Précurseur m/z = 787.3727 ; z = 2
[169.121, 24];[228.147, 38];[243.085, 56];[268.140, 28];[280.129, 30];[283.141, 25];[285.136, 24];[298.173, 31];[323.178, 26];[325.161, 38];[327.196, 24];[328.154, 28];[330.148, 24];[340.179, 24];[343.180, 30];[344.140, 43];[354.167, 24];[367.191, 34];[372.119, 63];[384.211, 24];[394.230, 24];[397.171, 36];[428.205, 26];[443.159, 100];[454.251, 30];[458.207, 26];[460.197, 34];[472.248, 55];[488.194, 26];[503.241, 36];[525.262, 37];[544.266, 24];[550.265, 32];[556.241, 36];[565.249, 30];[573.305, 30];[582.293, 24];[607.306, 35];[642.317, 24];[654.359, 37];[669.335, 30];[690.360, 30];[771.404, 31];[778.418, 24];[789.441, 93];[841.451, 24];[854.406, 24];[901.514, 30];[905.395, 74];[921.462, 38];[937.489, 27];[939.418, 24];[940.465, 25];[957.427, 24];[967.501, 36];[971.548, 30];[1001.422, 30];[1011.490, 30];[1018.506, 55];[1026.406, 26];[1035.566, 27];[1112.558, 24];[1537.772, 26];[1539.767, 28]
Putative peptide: [-17.0265]-QMEAIINSMTPAER
Certainty: high, 90%
Calculated mass: 1572.7276 Da
Error: +2.1 ppm
Intensity explained: 17%
Cleavages seen: 6 of 13
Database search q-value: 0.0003
Neutral mass: 1572.731 Da
Order taken from the database: Q1-E3, N7-M9, P11-R14
Annotation: 372.119 (b3) | 443.159 (b4) | 472.248 (y4) | 556.241 (b5) | 573.305 (y5) | 669.335 (b6) | 1018.506 (y9)

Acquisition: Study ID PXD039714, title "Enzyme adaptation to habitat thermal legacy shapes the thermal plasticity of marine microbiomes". Sample details: organism: marine sediment microbial community; material: marine sediment proteome. Proteolytic enzyme: trypsin. What were the spectra measured on? TripleTOF 5600.